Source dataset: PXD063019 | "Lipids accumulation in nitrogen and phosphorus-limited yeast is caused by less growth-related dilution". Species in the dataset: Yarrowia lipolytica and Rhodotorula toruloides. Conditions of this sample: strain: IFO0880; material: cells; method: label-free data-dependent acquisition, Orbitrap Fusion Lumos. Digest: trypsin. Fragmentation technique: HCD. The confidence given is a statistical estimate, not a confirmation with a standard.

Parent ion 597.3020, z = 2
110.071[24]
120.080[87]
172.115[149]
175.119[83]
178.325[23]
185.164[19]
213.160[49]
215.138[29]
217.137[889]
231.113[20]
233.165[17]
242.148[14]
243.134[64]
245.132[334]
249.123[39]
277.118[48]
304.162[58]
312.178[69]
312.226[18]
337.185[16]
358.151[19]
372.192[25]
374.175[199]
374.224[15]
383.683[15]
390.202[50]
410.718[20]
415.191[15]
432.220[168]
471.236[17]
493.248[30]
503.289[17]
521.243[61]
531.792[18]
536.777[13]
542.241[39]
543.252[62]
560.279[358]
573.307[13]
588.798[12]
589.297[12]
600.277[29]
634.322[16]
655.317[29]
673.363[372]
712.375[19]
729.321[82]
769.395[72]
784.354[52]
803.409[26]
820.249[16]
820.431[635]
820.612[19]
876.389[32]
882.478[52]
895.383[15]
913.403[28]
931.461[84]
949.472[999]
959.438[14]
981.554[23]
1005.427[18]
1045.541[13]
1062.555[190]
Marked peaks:
mz,ion
175.119,y(1)
304.162,y(2)
432.220,y(3)
560.279,y(4)
673.363,y(5)
337.185,y(5)++
820.431,y(6)
410.718,y(6)++
949.472,y(7)
1062.555,y(8)
245.132,b(2)
374.175,b(3)
521.243,b(4)
634.322,b(5)
415.191,y(3)-NH3
543.252,y(4)-NH3
803.409,y(6)-NH3
931.461,y(7)-H2O
217.137,a(2)
493.248,a(4)
215.138,internal LE-CO
242.148,internal LQ
243.134,internal LE
249.123,internal EF-CO
277.118,internal EF
372.192,internal LEF-H2O
390.202,internal LEF
503.289,internal LEFL
120.080,F immonium
Possible peptides:
- MLEFLQQER - 0.99
Mods: none
Elemental formula: C52H84N14O16S
Monoisotopic mass: 1192.5910 Da
Mass error: -1.3 ppm
Precursor neutral mass: 1192.589 Da
Residues the ladder does not order: none
Likely co-fragmented peptide: HGYIEEFEEIDDHR (3+), giving y(2) 312.178, b(3) 358.151, b(4) 471.236, b(5) 600.277, y(5) 655.317, b(6) 729.321, y(6) 784.354, b(7) 876.389, y(7) 913.403, b(8) 1005.427